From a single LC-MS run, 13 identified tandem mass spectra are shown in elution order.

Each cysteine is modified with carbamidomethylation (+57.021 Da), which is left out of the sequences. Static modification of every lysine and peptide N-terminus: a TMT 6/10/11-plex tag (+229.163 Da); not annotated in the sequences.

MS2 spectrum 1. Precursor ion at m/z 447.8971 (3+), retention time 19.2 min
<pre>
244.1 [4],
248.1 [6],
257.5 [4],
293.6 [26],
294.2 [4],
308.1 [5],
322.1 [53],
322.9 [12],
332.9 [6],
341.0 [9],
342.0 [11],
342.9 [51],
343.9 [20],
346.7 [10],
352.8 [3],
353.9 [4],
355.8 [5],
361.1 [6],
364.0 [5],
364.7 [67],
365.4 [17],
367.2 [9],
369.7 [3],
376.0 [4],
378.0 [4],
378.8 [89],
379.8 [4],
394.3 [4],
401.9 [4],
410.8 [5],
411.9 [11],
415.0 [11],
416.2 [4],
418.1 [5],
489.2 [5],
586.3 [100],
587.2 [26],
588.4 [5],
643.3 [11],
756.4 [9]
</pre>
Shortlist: {"HM(+15.99)EIPAQDR": 0.99}
Assigned peaks:
ion	m/z
y5^2+	293.6
b3^2+	322.1
b1	367.2
b4^2+	378.8
y7^2+	415.0
y4	489.2
y5	586.3
y5 M+1	587.2
b3	643.3
b4	756.4

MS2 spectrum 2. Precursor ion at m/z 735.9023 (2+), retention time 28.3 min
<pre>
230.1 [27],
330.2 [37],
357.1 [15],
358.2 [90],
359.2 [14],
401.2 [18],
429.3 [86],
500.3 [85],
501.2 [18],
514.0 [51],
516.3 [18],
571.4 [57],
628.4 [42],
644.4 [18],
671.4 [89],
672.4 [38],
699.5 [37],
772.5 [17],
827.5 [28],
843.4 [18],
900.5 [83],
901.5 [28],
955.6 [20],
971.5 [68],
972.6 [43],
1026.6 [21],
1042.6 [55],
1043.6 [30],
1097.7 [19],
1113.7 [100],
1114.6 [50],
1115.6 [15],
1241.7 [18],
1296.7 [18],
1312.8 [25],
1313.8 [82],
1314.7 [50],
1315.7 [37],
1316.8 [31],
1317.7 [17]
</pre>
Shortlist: {"QAAAGAQQAAGAAR": 0.99}
Assigned peaks:
ion	m/z
a1	330.2
b1	358.2
b1 M+1	359.2
a2	401.2
b2	429.3
b3	500.3
b3 M+1	501.2
y6	516.3
b4	571.4
b5	628.4
y7	644.4
b6	699.5
y8	772.5
b7	827.5
y9	843.4
y10	900.5
y10 M+1	901.5
b8	955.6
y11	971.5
y11 M+1	972.6
b9	1026.6
y12	1042.6
y12 M+1	1043.6
b10	1097.7
y13	1113.7
y13 M+1	1114.6
b13	1296.7

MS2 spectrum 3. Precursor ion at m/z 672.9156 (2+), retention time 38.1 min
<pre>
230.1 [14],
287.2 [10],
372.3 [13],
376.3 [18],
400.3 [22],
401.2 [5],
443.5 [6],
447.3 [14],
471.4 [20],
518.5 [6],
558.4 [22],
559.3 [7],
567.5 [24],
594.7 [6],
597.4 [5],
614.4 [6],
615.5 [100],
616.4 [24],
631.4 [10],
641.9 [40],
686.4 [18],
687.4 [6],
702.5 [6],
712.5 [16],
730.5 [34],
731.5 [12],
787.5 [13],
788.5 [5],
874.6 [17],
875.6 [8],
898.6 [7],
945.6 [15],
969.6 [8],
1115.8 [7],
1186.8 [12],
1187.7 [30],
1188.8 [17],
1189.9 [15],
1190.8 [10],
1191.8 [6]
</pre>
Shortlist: {"GLASTAPAAK": 0.99}
Assigned peaks:
ion	m/z
b1	287.2
a2	372.3
y1	376.3
b2	400.3
b2 M+1	401.2
a3	443.5
y2	447.3
b3	471.4
y3	518.5
b4	558.4
b4 M+1	559.3
y4-H2O	597.4
y4	615.5
y4 M+1	616.4
a5	631.4
y5	686.4
y5 M+1	687.4
a6	702.5
b6-H2O	712.5
b6	730.5
b6 M+1	731.5
y6	787.5
y6 M+1	788.5
y7	874.6
y7 M+1	875.6
b8	898.6
y8	945.6
b9	969.6

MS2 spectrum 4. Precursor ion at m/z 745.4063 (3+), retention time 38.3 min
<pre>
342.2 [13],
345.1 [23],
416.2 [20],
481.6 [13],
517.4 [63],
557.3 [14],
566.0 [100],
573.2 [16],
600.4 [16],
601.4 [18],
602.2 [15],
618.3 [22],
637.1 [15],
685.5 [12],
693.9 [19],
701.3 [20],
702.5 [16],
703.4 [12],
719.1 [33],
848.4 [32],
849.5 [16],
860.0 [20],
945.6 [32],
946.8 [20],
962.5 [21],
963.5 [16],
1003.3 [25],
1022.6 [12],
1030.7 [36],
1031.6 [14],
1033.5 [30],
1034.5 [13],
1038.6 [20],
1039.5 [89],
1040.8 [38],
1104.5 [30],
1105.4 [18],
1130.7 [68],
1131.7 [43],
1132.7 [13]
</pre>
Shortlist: {"DATTTENAAPASLETKR": 0.99}
Assigned peaks:
ion	m/z
b1	345.1
b2	416.2
b8^2+ or y7^2+	517.4
y8^2+	566.0
b4-H2O	600.4
y9^2+ or b10^2+	601.4
b4	618.3
y10^2+ or b11^2+	637.1
y11^2+	693.9
b5-H2O	701.3
b6	848.4
b6 M+1	849.5
y14^2+	860.0
y16^2+	945.6
b7 or y6	962.5
b16^2+	1030.7
b8 or y7	1033.5
b9	1104.5
b9 M+1	1105.4
y8	1130.7
y8 M+1	1131.7

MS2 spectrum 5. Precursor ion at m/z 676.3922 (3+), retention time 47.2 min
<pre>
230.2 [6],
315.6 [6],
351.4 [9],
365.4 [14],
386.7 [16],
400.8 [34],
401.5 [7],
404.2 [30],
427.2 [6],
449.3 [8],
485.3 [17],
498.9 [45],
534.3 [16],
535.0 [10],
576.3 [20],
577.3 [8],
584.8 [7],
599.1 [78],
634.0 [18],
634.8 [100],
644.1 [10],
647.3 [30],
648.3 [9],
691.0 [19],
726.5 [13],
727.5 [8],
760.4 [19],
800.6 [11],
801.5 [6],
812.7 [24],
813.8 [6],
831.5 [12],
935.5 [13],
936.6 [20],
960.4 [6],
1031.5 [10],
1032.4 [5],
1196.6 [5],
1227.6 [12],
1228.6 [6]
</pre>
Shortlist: {"AKAAPVAEALAGDAASR": 0.99}
Assigned peaks:
ion	m/z
b3^2+	365.4
b4^2+	400.8
y4	404.2
b5^2+	449.3
b6^2+	498.9
b7^2+	534.3
y6	576.3
y6 M+1	577.3
b8^2+	599.1
b9^2+	634.8
y7	647.3
y7 M+1	648.3
b10^2+	691.0
b11^2+	726.5
y8	760.4
b4	800.6
b4 M+1	801.5
b13^2+	812.7
y9	831.5
y10	960.4
y11	1031.5
y11 M+1	1032.4
y13	1227.6
y13 M+1	1228.6

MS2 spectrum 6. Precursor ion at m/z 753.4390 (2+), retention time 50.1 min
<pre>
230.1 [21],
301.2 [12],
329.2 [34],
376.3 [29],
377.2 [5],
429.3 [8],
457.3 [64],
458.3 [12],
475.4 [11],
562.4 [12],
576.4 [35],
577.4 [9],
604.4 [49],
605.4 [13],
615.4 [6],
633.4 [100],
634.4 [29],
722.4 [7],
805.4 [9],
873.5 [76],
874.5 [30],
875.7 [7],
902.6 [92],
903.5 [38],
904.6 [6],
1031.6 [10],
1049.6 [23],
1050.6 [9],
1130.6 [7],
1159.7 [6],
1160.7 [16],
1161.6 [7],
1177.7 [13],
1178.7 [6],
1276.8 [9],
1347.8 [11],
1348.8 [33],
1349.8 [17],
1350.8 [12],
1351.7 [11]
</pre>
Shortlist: {"VQFPGDASVK": 0.99}
Assigned peaks:
ion	m/z
a1	301.2
b1	329.2
y1	376.3
y1 M+1	377.2
a2	429.3
b2	457.3
b2 M+1	458.3
y2	475.4
y3	562.4
a3	576.4
b3	604.4
b3 M+1	605.4
y4-H2O	615.4
y4	633.4
y4 M+1	634.4
y6	805.4
b6	873.5
b6 M+1	874.5
y7	902.6
y7 M+1	903.5
b8	1031.6
y8	1049.6
y8 M+1	1050.6
b9	1130.6
y9-H2O	1159.7
y9-NH3	1160.7
y9-NH3 M+1	1161.6
y9	1177.7
y9 M+1	1178.7

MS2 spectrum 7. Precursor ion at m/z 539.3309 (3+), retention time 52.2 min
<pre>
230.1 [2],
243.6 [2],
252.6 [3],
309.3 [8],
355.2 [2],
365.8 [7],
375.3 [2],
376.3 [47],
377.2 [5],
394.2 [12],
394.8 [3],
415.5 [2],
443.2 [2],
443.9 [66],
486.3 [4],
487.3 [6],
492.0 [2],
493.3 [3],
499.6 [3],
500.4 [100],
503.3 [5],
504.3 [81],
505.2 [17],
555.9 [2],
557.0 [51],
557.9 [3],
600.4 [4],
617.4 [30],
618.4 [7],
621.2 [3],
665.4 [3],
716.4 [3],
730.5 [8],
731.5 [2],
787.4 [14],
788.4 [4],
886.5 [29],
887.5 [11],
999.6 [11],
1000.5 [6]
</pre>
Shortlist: {"VGNSEAVLLQK": 0.99}
Assigned peaks:
ion	m/z
y2^2+	252.6
y3^2+	309.3
y4^2+	365.8
y1	376.3
y1 M+1	377.2
b6^2+	394.2
b7^2+	443.9
y2-H2O	486.3
y2-NH3	487.3
b8^2+	500.4
y2	504.3
y2 M+1	505.2
b9^2+	557.0
y3-NH3	600.4
y3	617.4
y3 M+1	618.4
b5	716.4
y4	730.5
y4 M+1	731.5
b6	787.4
b6 M+1	788.4
b7	886.5
b7 M+1	887.5
b8	999.6
b8 M+1	1000.5

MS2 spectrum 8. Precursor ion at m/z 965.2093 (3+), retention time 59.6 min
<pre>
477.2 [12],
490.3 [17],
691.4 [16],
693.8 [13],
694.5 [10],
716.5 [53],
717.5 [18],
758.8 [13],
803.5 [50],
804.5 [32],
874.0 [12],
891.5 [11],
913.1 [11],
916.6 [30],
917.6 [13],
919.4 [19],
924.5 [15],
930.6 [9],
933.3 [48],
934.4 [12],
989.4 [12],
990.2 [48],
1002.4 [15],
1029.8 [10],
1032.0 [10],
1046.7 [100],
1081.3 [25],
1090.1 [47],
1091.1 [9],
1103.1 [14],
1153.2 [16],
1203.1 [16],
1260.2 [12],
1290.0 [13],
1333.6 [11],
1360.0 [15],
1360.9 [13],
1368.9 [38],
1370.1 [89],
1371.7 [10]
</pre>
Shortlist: {"SCLTLSGVTTEEKLLSPENK": 0.99}
Assigned peaks:
ion	m/z
b2	477.2
y2	490.3
b4	691.4
y4	716.5
y4 M+1	717.5
y5	803.5
y11^2+	874.0
b6	891.5
y6	916.6
y6 M+1	917.6
b7-H2O	930.6
b13^2+	933.3
y14^2+	1002.4
y7	1029.8
b16^2+	1090.1
b18^2+	1203.1
b19^2+	1260.2
y8-H2O	1368.9

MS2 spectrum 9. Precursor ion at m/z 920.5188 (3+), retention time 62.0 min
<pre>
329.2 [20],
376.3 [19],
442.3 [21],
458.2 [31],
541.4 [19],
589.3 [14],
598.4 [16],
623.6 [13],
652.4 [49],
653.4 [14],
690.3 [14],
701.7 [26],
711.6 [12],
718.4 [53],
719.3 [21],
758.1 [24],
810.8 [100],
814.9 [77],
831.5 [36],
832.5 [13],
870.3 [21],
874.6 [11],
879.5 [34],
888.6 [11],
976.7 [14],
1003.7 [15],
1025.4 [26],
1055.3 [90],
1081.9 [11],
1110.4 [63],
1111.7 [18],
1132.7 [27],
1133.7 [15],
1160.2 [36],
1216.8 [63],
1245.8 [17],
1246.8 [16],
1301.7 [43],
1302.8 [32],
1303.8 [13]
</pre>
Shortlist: {"VLVGLYEEPERPPNAVDYIK": 0.99}
Assigned peaks:
ion	m/z
b1	329.2
y1	376.3
b2	442.3
b3	541.4
b4	598.4
y3	652.4
y3 M+1	653.4
y10^2+	701.7
b5	711.6
b11^2+	758.1
y12^2+	814.9
b6	874.6
y13^2+	879.5
b7	1003.7
y15^2+	1025.4
y16^2+	1081.9
y17^2+	1110.4
b8	1132.7
b8 M+1	1133.7
y9	1245.8
y9 M+1	1246.8

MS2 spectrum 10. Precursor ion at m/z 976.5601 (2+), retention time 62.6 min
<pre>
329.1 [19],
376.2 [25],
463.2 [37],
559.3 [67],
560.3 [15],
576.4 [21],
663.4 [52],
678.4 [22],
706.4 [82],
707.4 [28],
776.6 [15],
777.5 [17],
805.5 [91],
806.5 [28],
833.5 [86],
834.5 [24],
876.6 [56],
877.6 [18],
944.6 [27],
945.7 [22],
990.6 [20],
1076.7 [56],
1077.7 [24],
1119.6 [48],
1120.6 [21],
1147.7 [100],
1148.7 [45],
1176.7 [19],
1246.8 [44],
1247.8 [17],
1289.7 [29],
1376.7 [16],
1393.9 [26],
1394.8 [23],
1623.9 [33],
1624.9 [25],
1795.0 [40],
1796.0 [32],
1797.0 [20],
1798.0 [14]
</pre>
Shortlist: {"VTEFVANEGLSLSK": 0.99}
Assigned peaks:
ion	m/z
b1	329.1
y1	376.2
y2	463.2
b3	559.3
b3 M+1	560.3
y3	576.4
y4	663.4
a4	678.4
b4	706.4
b4 M+1	707.4
y5	776.6
a5	777.5
b5	805.5
b5 M+1	806.5
y6	833.5
y6 M+1	834.5
b6	876.6
b6 M+1	877.6
y7-H2O	944.6
b7	990.6
y8	1076.7
y8 M+1	1077.7
b8	1119.6
b8 M+1	1120.6
y9	1147.7
y9 M+1	1148.7
b9	1176.7
y10	1246.8
y10 M+1	1247.8
b10	1289.7
b11	1376.7
y11	1393.9
y11 M+1	1394.8
y13	1623.9
y13 M+1	1624.9

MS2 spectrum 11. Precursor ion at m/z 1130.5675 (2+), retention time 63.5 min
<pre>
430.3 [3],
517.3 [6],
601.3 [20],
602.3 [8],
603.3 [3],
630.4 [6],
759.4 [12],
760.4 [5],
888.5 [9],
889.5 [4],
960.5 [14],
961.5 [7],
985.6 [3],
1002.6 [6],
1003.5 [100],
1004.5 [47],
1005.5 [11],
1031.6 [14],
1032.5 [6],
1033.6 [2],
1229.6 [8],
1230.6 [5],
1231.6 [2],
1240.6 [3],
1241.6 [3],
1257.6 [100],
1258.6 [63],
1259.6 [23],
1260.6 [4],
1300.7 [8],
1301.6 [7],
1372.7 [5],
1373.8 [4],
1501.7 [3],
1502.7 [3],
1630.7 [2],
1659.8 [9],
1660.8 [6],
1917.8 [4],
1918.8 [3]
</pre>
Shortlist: {"LSSLEEDPEAPFDLNGAAR": 0.99}
Assigned peaks:
ion	m/z
b2	430.3
b3	517.3
y6	601.3
b4	630.4
b5	759.4
b5 M+1	760.4
b6	888.5
b6 M+1	889.5
y9	960.5
y9 M+1	961.5
b7-H2O	985.6
b7	1003.5
b7 M+1	1004.5
y10	1031.6
y10 M+1	1032.5
b9	1229.6
b9 M+1	1230.6
y12-NH3	1240.6
y12	1257.6
y12 M+1	1258.6
b10	1300.7
b10 M+1	1301.6
y13	1372.7
y13 M+1	1373.8
y14	1501.7
y14 M+1	1502.7
y15	1630.7
b13	1659.8
b13 M+1	1660.8
y18	1917.8
y18 M+1	1918.8

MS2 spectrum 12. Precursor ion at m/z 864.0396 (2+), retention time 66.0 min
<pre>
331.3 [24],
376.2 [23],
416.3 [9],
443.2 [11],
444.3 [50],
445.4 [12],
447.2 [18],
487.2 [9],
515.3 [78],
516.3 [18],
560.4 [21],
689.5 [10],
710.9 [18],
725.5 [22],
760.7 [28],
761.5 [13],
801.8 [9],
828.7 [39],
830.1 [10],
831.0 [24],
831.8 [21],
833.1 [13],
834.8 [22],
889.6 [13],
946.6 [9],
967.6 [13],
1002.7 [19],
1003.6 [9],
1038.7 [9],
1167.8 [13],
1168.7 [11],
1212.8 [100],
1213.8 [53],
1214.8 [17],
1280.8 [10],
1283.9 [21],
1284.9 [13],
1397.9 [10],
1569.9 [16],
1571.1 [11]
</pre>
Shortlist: {"TLAPILEAEIAK": 0.99}
Assigned peaks:
ion	m/z
b1	331.3
y1	376.2
a2	416.3
b2	444.3
b2 M+1	445.4
y2	447.2
a3	487.2
b3	515.3
b3 M+1	516.3
y3	560.4
y4	689.5
b5	725.5
y5	760.7
y5 M+1	761.5
y6	889.6
b7	967.6
y7	1002.7
y7 M+1	1003.6
b8	1038.7
b9	1167.8
b9 M+1	1168.7
y9	1212.8
y9 M+1	1213.8
b10	1280.8
y10	1283.9
y10 M+1	1284.9

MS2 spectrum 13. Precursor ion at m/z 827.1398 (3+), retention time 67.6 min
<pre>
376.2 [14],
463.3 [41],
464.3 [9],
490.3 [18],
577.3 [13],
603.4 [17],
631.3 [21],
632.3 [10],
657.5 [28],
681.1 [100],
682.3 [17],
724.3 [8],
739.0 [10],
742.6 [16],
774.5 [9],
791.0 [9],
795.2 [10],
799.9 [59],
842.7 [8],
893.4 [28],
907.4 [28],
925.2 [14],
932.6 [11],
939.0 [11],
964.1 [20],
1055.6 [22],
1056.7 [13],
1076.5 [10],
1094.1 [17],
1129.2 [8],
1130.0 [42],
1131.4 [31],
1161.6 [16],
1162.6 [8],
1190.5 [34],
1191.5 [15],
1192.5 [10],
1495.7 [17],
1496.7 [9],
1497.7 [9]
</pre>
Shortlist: {"TQGDM(+15.99)ILDKALSEIGGK": 0.99}
Assigned peaks:
ion	m/z
y1	376.2
y3	490.3
y4	603.4
b4	631.3
b4 M+1	632.3
y9^2+	681.1
b9^2+	739.0
b10^2+	774.5
y11^2+	795.2
y12-H2O^2+	842.7
y13^2+	925.2
y7	932.6
b13^2+	939.0

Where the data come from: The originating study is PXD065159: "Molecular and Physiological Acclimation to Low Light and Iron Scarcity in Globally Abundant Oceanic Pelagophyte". Source species: Pelagomonas calceolata. Experimental condition: strain: CCMP1756; material: cells; medium: Aquil synthetic seawater; mixed conditions: iron replete, deplete and resupply at high and low light, day and night, plus pooled reference; fraction: 3. Protein digestion was performed with trypsin. Instrument: LTQ Orbitrap Velos; fragmentation: CID. Fragments were measured at unit resolution, so match them within 0.5 m/z.